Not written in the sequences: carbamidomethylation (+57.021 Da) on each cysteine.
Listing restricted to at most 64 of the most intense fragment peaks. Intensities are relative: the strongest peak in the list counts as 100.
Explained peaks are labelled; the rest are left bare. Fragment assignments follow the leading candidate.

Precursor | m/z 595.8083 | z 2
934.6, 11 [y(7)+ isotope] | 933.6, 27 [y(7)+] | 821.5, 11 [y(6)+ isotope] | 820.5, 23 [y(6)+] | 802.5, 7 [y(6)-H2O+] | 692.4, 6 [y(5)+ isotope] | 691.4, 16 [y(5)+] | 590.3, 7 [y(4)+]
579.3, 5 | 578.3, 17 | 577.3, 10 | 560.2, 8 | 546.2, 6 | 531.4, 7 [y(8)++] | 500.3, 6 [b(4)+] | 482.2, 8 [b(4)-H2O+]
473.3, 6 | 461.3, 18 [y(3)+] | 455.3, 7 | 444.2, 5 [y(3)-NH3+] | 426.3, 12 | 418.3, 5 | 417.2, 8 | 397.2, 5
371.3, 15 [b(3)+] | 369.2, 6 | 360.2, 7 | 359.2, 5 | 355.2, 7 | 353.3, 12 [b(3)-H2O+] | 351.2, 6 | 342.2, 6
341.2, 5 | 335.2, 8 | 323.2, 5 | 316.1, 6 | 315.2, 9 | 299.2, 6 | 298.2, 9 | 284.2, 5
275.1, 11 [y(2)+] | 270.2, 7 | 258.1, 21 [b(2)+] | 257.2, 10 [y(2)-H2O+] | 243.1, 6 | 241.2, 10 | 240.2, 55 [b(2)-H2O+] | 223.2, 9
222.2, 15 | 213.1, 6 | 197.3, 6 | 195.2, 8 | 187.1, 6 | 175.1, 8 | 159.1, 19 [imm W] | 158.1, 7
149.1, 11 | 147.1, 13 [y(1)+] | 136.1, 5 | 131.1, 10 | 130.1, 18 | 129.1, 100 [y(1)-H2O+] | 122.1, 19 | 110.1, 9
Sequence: EKIETEWQK (99%)
Elemental formula: C53H83N13O18
Calculated monoisotopic mass: 1189.5979 Da
Precursor error: +3.5 ppm
Explained intensity: 55%
Cleavages seen: 8 of 8
Source protein: Retrotransposon hotspot (RHS) protein 1 (Tb927.5.295b, B2ZWB7)
Protein positions: 492-500
Taxon: Trypanosoma brucei
Order not shown by the fragments: none

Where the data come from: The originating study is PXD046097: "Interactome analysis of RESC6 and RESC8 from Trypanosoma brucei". Origin (species): Trypanosoma brucei. Sample details: strain: procyclic form 29-13; material: mitochondrial extract; extract: streptavidin pulldown of biotinylated proteins; genotype: RESC6-TurboID, RESC14 RNAi. Proteins were proteolysed with trypsin. Mass spectrometer: Orbitrap Fusion Lumos. Fragmentation method: HCD. MS2 resolution: low (0.5 m/z tolerance).